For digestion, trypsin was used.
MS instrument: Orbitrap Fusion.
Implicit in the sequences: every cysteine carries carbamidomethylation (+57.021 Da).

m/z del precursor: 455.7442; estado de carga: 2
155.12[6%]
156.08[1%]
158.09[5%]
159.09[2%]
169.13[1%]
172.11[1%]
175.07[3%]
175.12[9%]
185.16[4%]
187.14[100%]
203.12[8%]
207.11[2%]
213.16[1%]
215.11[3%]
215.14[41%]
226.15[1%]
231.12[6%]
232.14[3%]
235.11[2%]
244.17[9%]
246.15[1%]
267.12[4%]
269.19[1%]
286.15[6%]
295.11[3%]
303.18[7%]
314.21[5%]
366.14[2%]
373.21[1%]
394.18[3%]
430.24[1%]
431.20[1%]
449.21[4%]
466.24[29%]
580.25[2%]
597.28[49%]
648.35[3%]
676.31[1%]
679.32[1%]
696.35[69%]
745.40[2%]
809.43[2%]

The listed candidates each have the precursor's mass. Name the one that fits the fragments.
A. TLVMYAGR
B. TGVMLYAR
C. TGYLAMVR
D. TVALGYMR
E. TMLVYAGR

Option A, TLVMYAGR.

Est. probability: 0.99
Assigned peaks: {"y1-NH3+": 158.09, "y1+": 175.12, "int LV-CO": 185.16, "a2+": 187.14, "int VM-CO": 203.12, "int YA-CO": 207.11, "int LV": 213.16, "y2-NH3+": 215.11, "b2+": 215.14, "int VM": 231.12, "y2+": 232.14, "int YA": 235.11, "int MY-CO": 267.12, "y3-NH3+": 286.15, "int MY": 295.11, "y3+": 303.18, "b3+": 314.21, "int VMY": 394.18, "y4-NH3+": 449.21, "y4+": 466.24, "y5-NH3+": 580.25, "y5+": 597.28, "y6-NH3+": 679.32, "y6+": 696.35, "y7+": 809.43}